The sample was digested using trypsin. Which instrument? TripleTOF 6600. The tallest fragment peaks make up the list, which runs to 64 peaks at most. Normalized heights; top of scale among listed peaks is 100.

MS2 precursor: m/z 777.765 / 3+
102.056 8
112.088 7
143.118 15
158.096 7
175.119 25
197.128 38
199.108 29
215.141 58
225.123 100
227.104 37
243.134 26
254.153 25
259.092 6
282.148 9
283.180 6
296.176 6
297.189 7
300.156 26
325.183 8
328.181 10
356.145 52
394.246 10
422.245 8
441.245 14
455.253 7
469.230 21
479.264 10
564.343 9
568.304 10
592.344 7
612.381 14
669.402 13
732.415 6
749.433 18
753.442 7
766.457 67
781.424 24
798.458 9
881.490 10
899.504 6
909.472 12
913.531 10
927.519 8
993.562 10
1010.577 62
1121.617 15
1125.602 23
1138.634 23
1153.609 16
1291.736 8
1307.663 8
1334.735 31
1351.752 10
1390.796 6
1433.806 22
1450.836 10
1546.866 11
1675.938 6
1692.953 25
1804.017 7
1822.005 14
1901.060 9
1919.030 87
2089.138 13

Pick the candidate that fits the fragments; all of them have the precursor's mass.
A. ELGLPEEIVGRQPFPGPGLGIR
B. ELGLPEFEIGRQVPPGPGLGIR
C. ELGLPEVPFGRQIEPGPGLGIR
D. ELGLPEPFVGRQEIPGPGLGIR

A fits best.

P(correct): 99%
Annotated peaks: 102.06 a1, 112.09 immonium R-NH3, 175.12 y1, 199.11 internal-PE-CO, 215.14 a2, 225.12 b2-H2O, 227.10 internal-PE, 243.13 b2, 259.09 internal-EE, 282.15 b3-H2O, 300.16 b3, 356.15 internal-PEE, 469.23 internal-LPEE, 479.26 internal-PGPGLG, 612.38 y6, 669.40 y7, 749.43 y8-NH3, 766.46 y8, 913.53 y9, 993.56 y10-NH3, 1010.58 y10, 1121.62 y11-NH3, 1138.63 y11, 1334.74 y13-NH3, 1351.75 y13, 1433.81 y14-NH3, 1450.84 y14, 1546.87 y15-NH3, 1675.94 y16-NH3, 1692.95 y16, 1804.02 y17-H2O, 1822.01 y17, 1901.06 y18-H2O, 1919.03 y18, 2089.14 y20